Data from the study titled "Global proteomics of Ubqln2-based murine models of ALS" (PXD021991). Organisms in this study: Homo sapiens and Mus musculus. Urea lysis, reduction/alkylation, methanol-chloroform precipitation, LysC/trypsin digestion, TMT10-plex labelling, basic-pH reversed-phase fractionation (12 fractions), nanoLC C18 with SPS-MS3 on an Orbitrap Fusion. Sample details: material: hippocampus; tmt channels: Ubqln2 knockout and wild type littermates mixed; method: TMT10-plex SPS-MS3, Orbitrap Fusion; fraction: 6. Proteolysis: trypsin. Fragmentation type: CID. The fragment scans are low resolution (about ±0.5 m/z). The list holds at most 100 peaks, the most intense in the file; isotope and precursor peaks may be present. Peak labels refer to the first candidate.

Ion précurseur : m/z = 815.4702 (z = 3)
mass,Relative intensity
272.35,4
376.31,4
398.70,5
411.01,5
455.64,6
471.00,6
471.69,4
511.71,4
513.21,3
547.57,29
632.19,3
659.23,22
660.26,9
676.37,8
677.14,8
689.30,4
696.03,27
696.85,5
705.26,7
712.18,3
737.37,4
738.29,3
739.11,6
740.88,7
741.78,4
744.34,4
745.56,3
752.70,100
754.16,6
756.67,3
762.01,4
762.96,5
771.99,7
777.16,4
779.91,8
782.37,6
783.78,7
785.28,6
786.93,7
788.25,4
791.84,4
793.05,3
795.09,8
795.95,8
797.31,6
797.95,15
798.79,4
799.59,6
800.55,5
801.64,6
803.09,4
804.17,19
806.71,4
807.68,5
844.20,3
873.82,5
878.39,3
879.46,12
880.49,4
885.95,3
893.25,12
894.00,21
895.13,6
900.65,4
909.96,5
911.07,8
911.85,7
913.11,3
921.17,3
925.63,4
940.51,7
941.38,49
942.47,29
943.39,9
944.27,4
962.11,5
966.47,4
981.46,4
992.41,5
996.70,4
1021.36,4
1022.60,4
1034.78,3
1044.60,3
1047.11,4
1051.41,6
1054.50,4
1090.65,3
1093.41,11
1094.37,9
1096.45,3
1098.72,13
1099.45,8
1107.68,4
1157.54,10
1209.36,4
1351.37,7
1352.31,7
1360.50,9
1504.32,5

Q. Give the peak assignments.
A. 547.57 is b8^2, 659.23 is y4 or b4, 676.37 is y11^2, 696.03 is b11^2, 752.70 is b12^2, 893.25 is b15^2 or y15^2, 941.38 is y7, 942.47 is y7+i, 1054.50 is y8, 1093.41 is b8, 1094.37 is b8+i

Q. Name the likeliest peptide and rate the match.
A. [+229.1629]-NVESHLLAPAEIPGQPVSK[+229.1629], probability 99%

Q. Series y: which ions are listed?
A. y7, y8 and y11.

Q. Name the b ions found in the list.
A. b8, b11 and b12.